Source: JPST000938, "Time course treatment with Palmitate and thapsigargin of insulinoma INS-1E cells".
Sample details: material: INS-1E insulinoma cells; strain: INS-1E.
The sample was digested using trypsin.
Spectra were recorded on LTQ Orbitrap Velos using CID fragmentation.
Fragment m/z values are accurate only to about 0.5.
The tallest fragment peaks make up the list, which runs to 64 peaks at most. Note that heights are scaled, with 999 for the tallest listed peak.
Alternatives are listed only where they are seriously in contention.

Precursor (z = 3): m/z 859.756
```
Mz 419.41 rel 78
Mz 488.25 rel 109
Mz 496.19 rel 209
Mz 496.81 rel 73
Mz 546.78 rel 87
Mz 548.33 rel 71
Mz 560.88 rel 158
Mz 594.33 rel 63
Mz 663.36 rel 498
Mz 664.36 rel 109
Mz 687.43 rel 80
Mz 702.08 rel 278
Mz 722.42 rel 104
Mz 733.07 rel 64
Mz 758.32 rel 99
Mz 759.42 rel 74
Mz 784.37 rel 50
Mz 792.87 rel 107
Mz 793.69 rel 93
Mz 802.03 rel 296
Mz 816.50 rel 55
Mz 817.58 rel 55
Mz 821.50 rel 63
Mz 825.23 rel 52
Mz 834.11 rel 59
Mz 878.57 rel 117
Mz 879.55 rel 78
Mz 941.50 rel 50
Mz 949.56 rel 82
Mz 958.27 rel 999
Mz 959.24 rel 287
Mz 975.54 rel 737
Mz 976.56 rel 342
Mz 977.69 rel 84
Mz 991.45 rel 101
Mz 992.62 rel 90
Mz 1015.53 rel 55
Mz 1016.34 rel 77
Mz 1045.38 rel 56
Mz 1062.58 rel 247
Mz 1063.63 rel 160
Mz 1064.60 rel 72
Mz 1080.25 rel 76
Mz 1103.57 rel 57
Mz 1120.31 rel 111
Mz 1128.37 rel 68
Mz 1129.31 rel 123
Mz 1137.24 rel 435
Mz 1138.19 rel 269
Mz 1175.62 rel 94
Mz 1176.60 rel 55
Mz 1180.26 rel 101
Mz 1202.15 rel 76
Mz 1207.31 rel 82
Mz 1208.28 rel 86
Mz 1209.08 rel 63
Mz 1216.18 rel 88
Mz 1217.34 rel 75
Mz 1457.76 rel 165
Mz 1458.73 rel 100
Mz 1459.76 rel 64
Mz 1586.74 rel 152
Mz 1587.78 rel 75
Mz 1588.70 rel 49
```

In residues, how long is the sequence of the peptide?
Length: 20 residues.

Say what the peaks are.
594.33: y4
722.42: y5 +Q
821.50: y6 +V
878.57: y7 +G
975.54: y8 +P
488.25: y8^2
1062.58: y9 +S
1175.62: y10 +L
1457.76: y13 +PGQ
1586.74: y14 +E
958.27: y17^2 +GRD
1015.53: y18^2 +D
1080.25: y19^2 +E
419.41: b1 +[+304.2054]-N
548.33: b2 +E
663.36: b3 +D
991.45: b6 +GRD
496.19: b6^2
560.88: b7^2 +E
702.08: b10^2 +PGQ
758.32: b11^2 +L
802.03: b12^2 +S
1202.15: b19^2
1103.57: b7-17
792.87: b12-18^2
1129.31: b18-18^2
664.36: b3 iso1
879.55: y7 iso1
976.56: y8 iso1
1063.63: y9 iso1
1176.60: y10 iso1
1458.73: y13 iso1
1587.78: y14 iso1

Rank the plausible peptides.
[+304.2054]-NEDGRDEPGQLSPGVQYQQR
Chance of being right: 0.99